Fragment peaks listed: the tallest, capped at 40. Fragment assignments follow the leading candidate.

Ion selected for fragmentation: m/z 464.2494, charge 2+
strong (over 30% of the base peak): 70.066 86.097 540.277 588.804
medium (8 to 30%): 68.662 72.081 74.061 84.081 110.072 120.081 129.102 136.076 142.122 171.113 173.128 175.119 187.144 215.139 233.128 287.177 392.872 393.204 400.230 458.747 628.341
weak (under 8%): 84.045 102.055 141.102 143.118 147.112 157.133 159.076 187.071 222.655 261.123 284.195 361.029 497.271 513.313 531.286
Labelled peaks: 175.12: y1, 400.23: y4, 513.31: y5, 628.34: y6, 187.07: b2, 159.08: a2, 70.07: P immonium, 86.10: L/I immonium
Plausible peptides:
1. DALDLGAPR: high
Formula: C39H66N12O14; Mass error: +2.3 ppm; Intensity explained: 38%; Bonds covered: 5 of 8; Residues the ladder does not order: D1-A2, G6-P8

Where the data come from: Organisms in this study: Homo sapiens and Mus musculus. PSD fractionation (sucrose/Triton/deoxycholate) or antibody immunoprecipitation from cortex lysate; SDS-PAGE, gel slices trypsin-digested, peptides extracted, stage-tip desalting; nanoLC (EASY-nLC1200) on Q Exactive Plus Orbitrap. Conditions of this sample: material: fetal cortex; time: third trimester; extract: postsynaptic density fraction. Peptides were generated by digestion with trypsin. The spectra were recorded with HCD fragmentation.